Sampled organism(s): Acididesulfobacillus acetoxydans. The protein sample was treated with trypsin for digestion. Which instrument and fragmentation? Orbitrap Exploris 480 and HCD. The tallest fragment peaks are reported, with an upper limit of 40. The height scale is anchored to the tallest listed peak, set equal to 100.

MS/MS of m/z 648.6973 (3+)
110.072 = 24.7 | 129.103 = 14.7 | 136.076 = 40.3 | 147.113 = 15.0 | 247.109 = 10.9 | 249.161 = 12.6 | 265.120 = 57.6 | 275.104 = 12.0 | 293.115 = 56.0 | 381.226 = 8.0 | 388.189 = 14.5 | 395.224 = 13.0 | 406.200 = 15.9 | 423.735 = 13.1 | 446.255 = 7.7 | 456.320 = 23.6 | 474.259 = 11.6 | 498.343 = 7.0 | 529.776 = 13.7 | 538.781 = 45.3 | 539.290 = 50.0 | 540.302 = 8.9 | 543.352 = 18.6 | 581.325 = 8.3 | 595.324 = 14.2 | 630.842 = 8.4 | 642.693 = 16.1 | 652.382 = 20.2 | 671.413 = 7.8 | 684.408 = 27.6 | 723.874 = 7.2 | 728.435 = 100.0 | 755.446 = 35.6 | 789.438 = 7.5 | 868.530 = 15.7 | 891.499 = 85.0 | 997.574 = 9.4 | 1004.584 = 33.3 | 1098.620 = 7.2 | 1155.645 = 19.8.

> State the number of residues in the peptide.
18 residues.

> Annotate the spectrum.
110.072 = H immonium, 395.224 = b7++, 423.735 = b8++, 474.259 = b9++, 498.343 = y4, 529.776 = b10-H2O++, 538.781 = b10++, 595.324 = b11++, 630.842 = b12++, 642.693 = precursor-H2O+++, 652.382 = b6, 684.408 = y6, 723.874 = b14++, 755.446 = y7, 789.438 = b7, 868.530 = y8, 997.574 = y9, 1098.620 = y10, 1155.645 = y11

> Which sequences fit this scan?
VRPADLHGTEIAGEIIPR, probability 99%
Likely interfering peptide: EYLYGQSPLVK (2+, m/z 648.85): 147.113 = y1, 293.115 = b2, 406.200 = b3, 456.320 = y4, 543.352 = y5, 671.413 = y6, 728.435 = y7, 891.499 = y8, 1004.584 = y9